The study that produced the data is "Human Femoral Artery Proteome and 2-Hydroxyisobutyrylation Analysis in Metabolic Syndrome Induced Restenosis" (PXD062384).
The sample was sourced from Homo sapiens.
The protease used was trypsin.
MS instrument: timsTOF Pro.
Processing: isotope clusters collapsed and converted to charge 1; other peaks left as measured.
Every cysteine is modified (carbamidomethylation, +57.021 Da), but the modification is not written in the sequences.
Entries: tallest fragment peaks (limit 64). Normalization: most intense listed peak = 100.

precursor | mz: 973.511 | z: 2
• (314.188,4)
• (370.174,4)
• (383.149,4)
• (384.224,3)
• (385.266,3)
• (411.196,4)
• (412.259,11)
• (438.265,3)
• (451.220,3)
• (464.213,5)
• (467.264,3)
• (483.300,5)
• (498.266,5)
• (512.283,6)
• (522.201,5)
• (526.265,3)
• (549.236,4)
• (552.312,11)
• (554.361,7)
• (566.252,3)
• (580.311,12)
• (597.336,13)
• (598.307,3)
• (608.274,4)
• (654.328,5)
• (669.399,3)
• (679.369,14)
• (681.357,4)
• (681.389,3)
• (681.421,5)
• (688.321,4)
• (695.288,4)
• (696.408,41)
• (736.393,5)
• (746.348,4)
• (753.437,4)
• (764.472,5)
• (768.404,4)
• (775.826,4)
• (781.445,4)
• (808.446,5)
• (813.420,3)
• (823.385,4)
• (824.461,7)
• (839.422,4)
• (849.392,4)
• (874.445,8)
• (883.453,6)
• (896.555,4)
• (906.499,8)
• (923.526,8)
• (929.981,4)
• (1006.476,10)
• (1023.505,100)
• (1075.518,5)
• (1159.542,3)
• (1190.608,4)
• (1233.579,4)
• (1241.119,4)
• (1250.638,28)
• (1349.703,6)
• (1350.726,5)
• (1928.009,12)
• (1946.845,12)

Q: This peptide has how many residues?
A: Residues: 19.

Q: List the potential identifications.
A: VVNVANVGAVPSGQDNIHR
Estimated probability: 99%

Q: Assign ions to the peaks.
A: 370.174 -> PSGQ internal, 384.224 -> VNVA internal, 412.259 -> b_4+, 483.300 -> b_5+, 580.311 -> b_6-NH3+, 597.336 -> b_6+, 654.328 -> y_5+, 679.369 -> b_7-NH3+, 696.408 -> b_7+, 736.393 -> b_8-NH3+, 753.437 -> b_8+, 824.461 -> b_9+, 839.422 -> y_7+, 874.445 -> y_17++, 906.499 -> b_10-NH3+, 923.526 -> b_10+, 1006.476 -> y_9-NH3+, 1023.505 -> y_9+, 1233.579 -> y_12-NH3+, 1250.638 -> y_12+, 1349.703 -> y_13+

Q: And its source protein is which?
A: AP-3 complex subunit beta-1 (AP3B1, O00203), residues 1026 to 1044.

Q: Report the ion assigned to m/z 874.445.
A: m/z 874.445 is due to y_17++, that is, the last 17 residues (NVANVGAVPSGQDNIHR), charge 2+.

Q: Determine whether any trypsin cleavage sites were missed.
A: The peptide contains none.

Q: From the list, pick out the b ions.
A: b4, b5, b6, b7, b8, b9 and b10.